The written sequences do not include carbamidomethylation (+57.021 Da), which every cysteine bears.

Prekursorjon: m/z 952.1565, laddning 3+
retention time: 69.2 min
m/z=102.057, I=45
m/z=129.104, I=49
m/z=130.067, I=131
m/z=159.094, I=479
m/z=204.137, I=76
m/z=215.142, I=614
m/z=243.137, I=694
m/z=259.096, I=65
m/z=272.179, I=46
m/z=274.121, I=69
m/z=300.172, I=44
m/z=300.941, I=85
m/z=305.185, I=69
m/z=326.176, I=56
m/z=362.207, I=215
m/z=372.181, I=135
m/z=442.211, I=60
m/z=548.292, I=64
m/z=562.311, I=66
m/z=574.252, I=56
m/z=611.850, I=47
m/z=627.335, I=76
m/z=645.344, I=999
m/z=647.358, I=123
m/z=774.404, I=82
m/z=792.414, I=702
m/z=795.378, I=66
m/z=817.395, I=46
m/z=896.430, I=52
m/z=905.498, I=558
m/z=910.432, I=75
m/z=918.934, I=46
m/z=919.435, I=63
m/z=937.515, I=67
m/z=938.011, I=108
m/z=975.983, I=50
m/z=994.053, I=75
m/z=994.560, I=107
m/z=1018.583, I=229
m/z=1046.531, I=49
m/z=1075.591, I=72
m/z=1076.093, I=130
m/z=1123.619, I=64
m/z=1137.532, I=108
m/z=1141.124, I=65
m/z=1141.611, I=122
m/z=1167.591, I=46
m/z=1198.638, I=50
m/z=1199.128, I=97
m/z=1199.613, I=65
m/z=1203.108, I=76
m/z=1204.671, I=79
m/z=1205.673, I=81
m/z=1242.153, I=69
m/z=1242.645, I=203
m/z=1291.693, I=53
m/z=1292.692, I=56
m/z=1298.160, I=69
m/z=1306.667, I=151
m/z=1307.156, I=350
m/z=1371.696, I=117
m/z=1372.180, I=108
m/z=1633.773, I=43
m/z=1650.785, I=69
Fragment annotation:
204.137 → y(2)
305.185 → y(3)
362.207 → y(4)
548.292 → y(5)
645.344 → y(6)
792.414 → y(7)
905.498 → y(8)
1018.583 → y(9)
1204.671 → y(10)
1291.693 → y(11)
937.515 → y(16)^2+
994.053 → y(17)^2+
1075.591 → y(18)^2+
1198.638 → y(20)^2+
1242.153 → y(21)^2+
1306.667 → y(22)^2+
243.137 → b(2)
372.181 → b(3)
1137.532 → b(9)
1650.785 → b(14)
918.934 → b(15)^2+
129.104 → y(1)-H2O
627.335 → y(6)-H2O
774.404 → y(7)-H2O
1298.160 → y(22)-NH3^2+
1633.773 → b(14)-NH3
910.432 → b(15)-NH3^2+
215.142 → a(2)
259.096 → int. EE
272.179 → int. WL-CO
274.121 → int. SW
300.172 → int. WL
326.176 → int. PDL
442.211 → int. PWGT
102.057 → immonium E
159.094 → immonium W
919.435 → b(15)^2+ isotope
938.011 → y(16)^2+ isotope
994.560 → y(17)^2+ isotope
1076.093 → y(18)^2+ isotope
1205.673 → y(10) isotope
1292.692 → y(11) isotope
Shortlist:
  IEESDMYLRPDLTSWLIFPWGTGK, 99%
PTMs: none | Elemental formula: C133H196N30O38S | Theoretical neutral mass: 2853.4048 Da | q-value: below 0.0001 | From protein: Glutamine synthetase (glnA, A0AAW8RGU0) | Taxon: Carnobacterium divergens

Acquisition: The sample: material: bacterial cells; medium: meat simulation medium; time: exponential growth phase. Digestion of the proteins employed trypsin. Recorded with HCD fragmentation (instrument: Q Exactive HF-X).